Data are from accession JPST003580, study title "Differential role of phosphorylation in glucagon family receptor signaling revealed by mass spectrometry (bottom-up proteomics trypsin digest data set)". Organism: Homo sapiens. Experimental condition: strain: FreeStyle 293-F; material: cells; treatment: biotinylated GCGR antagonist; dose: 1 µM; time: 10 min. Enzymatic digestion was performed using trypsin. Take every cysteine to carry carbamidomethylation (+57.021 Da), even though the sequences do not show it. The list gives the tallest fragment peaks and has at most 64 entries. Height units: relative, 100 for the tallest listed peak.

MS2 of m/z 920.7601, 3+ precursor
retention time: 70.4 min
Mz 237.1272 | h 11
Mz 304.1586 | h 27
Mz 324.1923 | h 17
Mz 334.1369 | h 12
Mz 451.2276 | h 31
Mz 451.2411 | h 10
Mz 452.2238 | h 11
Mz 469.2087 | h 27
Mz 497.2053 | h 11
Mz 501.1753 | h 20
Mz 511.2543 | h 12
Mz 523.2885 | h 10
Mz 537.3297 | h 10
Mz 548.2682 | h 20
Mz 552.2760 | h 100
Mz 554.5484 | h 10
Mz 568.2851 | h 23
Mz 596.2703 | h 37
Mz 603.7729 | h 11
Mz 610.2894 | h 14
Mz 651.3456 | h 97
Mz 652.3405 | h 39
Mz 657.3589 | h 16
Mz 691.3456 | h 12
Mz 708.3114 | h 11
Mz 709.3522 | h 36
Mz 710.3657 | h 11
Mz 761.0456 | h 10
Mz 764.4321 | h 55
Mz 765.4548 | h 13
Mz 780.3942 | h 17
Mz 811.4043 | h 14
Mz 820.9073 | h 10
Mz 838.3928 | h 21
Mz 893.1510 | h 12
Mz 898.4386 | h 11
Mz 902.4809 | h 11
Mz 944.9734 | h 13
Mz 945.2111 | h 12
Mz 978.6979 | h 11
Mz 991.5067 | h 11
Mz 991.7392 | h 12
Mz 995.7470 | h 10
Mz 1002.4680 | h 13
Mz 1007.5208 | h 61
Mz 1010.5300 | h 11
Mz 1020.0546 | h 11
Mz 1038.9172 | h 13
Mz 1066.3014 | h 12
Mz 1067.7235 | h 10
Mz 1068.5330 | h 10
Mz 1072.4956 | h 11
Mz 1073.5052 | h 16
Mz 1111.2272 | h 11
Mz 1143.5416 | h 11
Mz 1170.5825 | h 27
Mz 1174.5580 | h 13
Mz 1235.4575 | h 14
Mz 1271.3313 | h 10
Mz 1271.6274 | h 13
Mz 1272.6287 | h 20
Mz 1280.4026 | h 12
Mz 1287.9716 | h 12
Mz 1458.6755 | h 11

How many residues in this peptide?
It contains 23 residues.

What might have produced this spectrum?
GEFYVIEYAACDATYNEIVTFER
ID confidence: very high, 99%

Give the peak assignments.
[(304.1586, "y2"), (451.2276, "y3"), (552.2760, "y4"), (651.3456, "y5"), (764.4321, "y6"), (1007.5208, "y8"), (1170.5825, "y9"), (1271.6274, "y10"), (334.1369, "b3"), (497.2053, "b4"), (596.2703, "b5"), (709.3522, "b6"), (838.3928, "b7"), (1072.4956, "b9"), (1143.5416, "b10"), (691.3456, "b6-H2O"), (469.2087, "a4"), (523.2885, "int FYVI"), (1272.6287, "y10 M+1")]